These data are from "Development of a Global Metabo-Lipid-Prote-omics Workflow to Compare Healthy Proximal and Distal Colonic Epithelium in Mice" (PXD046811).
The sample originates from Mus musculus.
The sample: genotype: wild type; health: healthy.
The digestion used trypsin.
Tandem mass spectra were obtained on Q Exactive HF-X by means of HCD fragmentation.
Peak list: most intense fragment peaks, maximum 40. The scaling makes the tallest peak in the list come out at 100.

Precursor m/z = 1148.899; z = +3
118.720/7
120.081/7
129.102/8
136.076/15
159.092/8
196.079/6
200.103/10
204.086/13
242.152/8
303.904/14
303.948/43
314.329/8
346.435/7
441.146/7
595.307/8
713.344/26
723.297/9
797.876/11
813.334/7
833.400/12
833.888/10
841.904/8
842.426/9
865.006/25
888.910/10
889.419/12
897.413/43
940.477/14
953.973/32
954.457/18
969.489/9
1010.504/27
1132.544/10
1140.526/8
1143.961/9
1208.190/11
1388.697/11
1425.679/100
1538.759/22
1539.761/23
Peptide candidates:
1) YDKNSDGKIEMAELAQILPTEENFLLC[Carbamidomethyl]FR (confidence 90%)
Formula: C152H238N38O49S2
Bonds covered: 8 of 28
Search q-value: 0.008
Protein: Calretinin (Calb2, Q08331)
Location: 75-103
Peak assignments:
118.720/7 [?]
120.081/7 [imm. F]
129.102/8 [?]
136.076/15 [imm. Y]
159.092/8 [?]
196.079/6 [?]
200.103/10 [internal AQ]
204.086/13 [?]
242.152/8 [internal QI]
303.904/14 [?]
303.948/43 [?]
314.329/8 [?]
346.435/7 [?]
441.146/7 [?]
595.307/8 [y4]
713.344/26 [y11++]
723.297/9 [b6]
797.876/11 [b14++]
813.334/7 [?]
833.400/12 [b15++]
833.888/10 [?]
841.904/8 [?]
842.426/9 [?]
865.006/25 [?]
888.910/10 [b16-NH3++]
889.419/12 [b16-NH3++ 13C]
897.413/43 [b16++]
940.477/14 [?]
953.973/32 [b17++]
954.457/18 [?]
969.489/9 [y7]
1010.504/27 [b18++]
1132.544/10 [b10-H2O]
1140.526/8 [?]
1143.961/9 [?]
1208.190/11 [?]
1388.697/11 [?]
1425.679/100 [y11]
1538.759/22 [y12]
1539.761/23 [y12 13C]